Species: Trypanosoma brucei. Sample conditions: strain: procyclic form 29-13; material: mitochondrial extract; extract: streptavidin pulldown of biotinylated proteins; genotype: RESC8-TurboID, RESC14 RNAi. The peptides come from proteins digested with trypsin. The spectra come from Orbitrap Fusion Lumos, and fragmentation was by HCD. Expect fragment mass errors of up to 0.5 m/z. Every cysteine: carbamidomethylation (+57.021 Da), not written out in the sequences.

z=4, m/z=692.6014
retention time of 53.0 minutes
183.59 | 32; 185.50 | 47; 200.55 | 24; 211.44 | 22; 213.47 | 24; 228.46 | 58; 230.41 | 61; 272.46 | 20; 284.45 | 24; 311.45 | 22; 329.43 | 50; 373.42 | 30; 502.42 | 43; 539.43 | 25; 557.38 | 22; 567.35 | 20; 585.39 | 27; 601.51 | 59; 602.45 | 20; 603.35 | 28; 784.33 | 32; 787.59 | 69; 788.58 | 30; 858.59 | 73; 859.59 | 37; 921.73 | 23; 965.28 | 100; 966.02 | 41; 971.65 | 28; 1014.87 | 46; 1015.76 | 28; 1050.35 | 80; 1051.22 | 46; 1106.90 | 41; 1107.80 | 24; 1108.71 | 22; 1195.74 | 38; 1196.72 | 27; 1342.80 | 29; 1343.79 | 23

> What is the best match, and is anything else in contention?
LNTQVIAVSCDSHFSHLAWVETPR, probability 99%

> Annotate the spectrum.
272.46 = y2, 373.42 = y3, 502.42 = y4, 601.51 = y5, 787.59 = y6, 858.59 = y7, 971.65 = y8, 1108.71 = y9, 1195.74 = y10, 1342.80 = y11, 784.33 = y13^2, 921.73 = y15^2, 965.28 = y16^2, 1014.87 = y17^2, 1050.35 = y18^2, 1106.90 = y19^2, 329.43 = b3, 539.43 = b5-17, 602.45 = y5 iso1, 788.58 = y6 iso1, 859.59 = y7 iso1, 1196.72 = y10 iso1, 1343.79 = y11 iso1